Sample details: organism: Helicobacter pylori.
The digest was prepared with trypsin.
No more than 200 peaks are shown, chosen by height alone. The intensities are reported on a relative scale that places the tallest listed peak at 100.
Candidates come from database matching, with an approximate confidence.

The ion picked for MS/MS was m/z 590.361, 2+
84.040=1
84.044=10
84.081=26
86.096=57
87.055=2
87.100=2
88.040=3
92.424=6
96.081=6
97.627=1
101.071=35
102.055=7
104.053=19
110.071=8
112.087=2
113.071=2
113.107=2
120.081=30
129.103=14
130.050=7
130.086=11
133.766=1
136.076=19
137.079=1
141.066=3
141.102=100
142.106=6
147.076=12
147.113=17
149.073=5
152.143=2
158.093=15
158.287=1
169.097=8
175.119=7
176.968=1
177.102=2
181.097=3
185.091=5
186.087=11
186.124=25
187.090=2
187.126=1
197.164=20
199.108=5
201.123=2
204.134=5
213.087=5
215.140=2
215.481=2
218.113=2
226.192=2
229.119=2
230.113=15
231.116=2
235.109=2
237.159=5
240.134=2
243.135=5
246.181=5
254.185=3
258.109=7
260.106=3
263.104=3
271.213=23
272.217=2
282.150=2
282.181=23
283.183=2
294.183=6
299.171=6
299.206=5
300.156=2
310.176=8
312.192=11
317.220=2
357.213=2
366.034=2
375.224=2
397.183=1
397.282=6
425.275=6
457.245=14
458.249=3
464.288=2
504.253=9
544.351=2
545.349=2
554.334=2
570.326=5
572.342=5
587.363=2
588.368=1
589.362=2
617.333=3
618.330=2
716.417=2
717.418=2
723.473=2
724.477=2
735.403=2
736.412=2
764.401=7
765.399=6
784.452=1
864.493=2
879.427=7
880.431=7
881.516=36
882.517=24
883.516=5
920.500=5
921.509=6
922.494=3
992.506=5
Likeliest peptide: [Carbamidomethyl]-KIPTLIFYK
Conf.: 0.55
Alternative assignments: K[Carbamidomethyl]IPTLIFYK, 0.35
The site of the modification is ambiguous.
Explained peaks, taking the likeliest candidate: Imm-L/I = 86.096, y7 = 881.516, Imm-F = 120.081, Imm-K-NH3 = 84.081, b1 = 186.124, y7 13C = 882.517, a2 = 271.213, b2-NH3 = 282.181, Imm-Y = 136.076, y1 = 147.113, y1-H2O = 129.103, y3 = 457.245, y1-NH3 = 130.086, int(IPT) = 312.192, y2 = 310.176, int(IPTL) = 425.275, int(IPT-H2O) = 294.183, int(PTLIF) = 572.342, y7 13C2 = 883.516, b2 = 299.206, y4 = 570.326, y3 13C = 458.249, y7-NH3 = 864.493, Imm-L/I 13C = 87.100, b6 = 723.473, b6 13C = 724.477, a2 13C = 272.217, b2-NH3 13C = 283.183, int(PTLIFY) = 735.403, y6 = 784.452, Imm-Y 13C = 137.079, b1 13C = 187.126